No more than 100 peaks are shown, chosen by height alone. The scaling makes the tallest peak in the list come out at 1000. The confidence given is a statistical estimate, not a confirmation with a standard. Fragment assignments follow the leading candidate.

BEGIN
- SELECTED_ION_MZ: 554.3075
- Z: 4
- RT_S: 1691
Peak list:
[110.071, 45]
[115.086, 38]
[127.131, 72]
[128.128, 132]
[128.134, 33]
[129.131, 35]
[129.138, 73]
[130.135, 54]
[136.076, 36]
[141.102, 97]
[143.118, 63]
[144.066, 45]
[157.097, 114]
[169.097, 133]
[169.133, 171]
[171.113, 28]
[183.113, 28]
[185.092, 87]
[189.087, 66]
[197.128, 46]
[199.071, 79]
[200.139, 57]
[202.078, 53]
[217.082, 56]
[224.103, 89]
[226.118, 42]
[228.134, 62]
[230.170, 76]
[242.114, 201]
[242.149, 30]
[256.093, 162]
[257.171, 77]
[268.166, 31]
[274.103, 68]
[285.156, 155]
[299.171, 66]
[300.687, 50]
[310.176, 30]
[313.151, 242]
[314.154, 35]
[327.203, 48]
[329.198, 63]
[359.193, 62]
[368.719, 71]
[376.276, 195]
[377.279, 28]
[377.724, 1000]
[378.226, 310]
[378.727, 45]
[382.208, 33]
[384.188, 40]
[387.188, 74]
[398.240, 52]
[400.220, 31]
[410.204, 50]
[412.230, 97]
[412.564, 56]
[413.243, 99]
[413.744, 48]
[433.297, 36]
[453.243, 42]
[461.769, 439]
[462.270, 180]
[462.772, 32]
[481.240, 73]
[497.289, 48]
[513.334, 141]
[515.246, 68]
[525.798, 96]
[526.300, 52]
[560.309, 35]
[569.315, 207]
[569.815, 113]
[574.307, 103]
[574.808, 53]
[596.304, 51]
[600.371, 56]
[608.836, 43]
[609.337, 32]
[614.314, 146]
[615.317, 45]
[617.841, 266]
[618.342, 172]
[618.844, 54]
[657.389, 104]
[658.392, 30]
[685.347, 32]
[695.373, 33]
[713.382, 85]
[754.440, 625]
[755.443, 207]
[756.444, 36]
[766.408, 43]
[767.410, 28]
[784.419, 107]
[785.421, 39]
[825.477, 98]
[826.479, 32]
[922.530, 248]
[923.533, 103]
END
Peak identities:
immonium H 110.071
tag reporter 127.131
tag reporter 128.128
tag reporter 128.134
tag reporter 129.131
tag reporter 129.138
tag reporter 130.135
internal AP-CO 141.102
internal GI-CO 143.118
internal PS-CO 157.097
internal AP 169.097
internal PV-CO 169.133
internal GI 171.113
internal PS 185.092
a2 189.087
internal PV 197.128
b2-H2O 199.071
internal QV-CO 200.139
b2 217.082
internal PSG-H2O 224.103
internal GAP 226.118
internal QV 228.134
tag ion 230.170
internal PSG 242.114
internal IQ 242.149
b3-H2O 256.093
y2²⁺ 257.171
internal VAP 268.166
b3 274.103
internal GIQ 299.171
y3²⁺ 300.687
internal PSGA 313.151
internal PSGA iso1 314.154
internal QVV 327.203
y4²⁺ 329.198
a4 359.193
y5-H2O²⁺ 368.719
y1 376.276
y1 iso1 377.279
y5²⁺ 377.724
y5²⁺ iso1 378.226
y5²⁺ iso2 378.727
b4 387.188
internal GIQV 398.240
internal TGIQ 400.220
internal PSGAP 410.204
y11³⁺ 412.230
y11³⁺ iso1 412.564
y6²⁺ 413.243
y6²⁺ iso1 413.744
y7²⁺ 461.769
y7²⁺ iso1 462.270
y7²⁺ iso2 462.772
internal PSGAPA 481.240
y8²⁺ 497.289
y2 513.334
b5 515.246
y9²⁺ 525.798
y9²⁺ iso1 526.300
y10-H2O²⁺ 560.309
y10²⁺ 569.315
y10²⁺ iso1 569.815
b6-H2O 596.304
y3 600.371
y11-H2O²⁺ 608.836
y11-H2O²⁺ iso1 609.337
b6 614.314
b6 iso1 615.317
y11²⁺ 617.841
y11²⁺ iso1 618.342
y11²⁺ iso2 618.844
y4 657.389
y4 iso1 658.392
b7-H2O 695.373
b7 713.382
y5 754.440
y5 iso1 755.443
y5 iso2 756.444
b8-H2O 766.408
b8-H2O iso1 767.410
b8 784.419
b8 iso1 785.421
y6 825.477
y6 iso1 826.479
y7 922.530
y7 iso1 923.533
Interpretation: DTGIQVVAPVPSGAPAPGSHK[TMT6plex] (0.99)
Modifications: a TMT 6/10/11-plex tag on K21
Elemental formula: C95[13C]4H161N26[15N]O30
Calculated mass: 2213.2007 Da
Error: +0.1 ppm
Share of listed intensity explained: 93%
Bond coverage: 18 of 20
Source protein: oxoglutarate dehydrogenase (succinyl-transferring) (EU348_07545, A0A411DKZ5)
Position in protein: 891-911
Observed mass: 2213.201 Da

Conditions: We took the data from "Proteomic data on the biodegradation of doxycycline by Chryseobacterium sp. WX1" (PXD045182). Taxon: Chryseobacterium sp. P567. Sample details: strain: WX1; material: cells; time: 24 h; medium: doxycycline degradation medium. Digestion was done with trypsin. How were the spectra acquired? On Orbitrap Exploris 480, using HCD.